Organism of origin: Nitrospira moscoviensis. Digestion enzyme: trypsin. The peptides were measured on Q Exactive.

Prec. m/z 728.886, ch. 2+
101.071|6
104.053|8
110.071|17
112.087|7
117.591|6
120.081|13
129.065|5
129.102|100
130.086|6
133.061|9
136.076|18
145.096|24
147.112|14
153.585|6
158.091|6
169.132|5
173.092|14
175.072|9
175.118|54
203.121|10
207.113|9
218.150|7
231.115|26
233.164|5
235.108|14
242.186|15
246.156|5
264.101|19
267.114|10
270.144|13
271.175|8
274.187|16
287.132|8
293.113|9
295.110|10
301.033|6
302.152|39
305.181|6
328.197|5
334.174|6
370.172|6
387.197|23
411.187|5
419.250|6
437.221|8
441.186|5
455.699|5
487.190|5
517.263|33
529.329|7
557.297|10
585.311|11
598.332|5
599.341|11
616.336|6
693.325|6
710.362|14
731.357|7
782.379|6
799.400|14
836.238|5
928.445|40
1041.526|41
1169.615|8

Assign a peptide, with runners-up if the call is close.
SSLKIEQNGLPDR 99%

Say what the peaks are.
101.07 = Q immonium; 112.09 = R-17 immonium; 158.09 = y1-17; 175.07 = b2; 175.12 = y1; 270.14 = b3-18; 370.17 = y3-17; 387.20 = y3; 529.33 = b5; 557.30 = y5; 585.31 = y10^2; 782.38 = y7-17; 799.40 = y7; 928.45 = y8; 1041.53 = y9; 1169.62 = y10